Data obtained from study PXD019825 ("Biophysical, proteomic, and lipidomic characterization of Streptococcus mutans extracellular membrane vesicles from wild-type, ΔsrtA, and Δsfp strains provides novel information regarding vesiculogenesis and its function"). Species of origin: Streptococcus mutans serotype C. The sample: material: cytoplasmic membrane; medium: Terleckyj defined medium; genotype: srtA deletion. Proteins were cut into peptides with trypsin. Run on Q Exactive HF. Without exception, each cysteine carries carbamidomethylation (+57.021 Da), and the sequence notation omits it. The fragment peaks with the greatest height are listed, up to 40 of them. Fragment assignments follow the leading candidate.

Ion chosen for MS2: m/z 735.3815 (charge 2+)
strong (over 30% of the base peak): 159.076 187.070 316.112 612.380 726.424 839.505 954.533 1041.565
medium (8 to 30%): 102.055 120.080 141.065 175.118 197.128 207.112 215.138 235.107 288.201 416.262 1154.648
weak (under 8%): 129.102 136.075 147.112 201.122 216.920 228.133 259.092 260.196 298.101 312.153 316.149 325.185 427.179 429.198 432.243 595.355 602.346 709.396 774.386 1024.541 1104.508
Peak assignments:
- imm(E), 102.055
- a2, 159.076
- y1, 175.118
- b2, 187.070
- int PV, 197.128
- int IS, 201.122
- int LN, 228.133
- int EE, 259.092
- y2, 288.201
- b3-H2O, 298.101
- b3, 316.112
- int ISD, 316.149
- int LNP, 325.185
- y3, 416.262
- b4, 429.198
- y5-NH3, 595.355
- y5, 612.380
- y6-NH3, 709.396
- y6, 726.424
- y7, 839.505
- y8, 954.533
- y9-NH3, 1024.541
- y9, 1041.565
- y10, 1154.648
Proposed peptide: GEEISDLNPVQLR
Estimated probability: 0.99
Modified residues: none
Elemental formula: C62H104N18O23
Matched intensity: 82%
Backbone bonds with an ion: 10 of 12
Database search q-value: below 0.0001
Protein match: Quaternary amine transport ATP-binding protein (IGS65_007385, A0AAX1K1G4)
Residues: 67-79
Species: Streptococcus mutans
Neutral mass: 1468.748 Da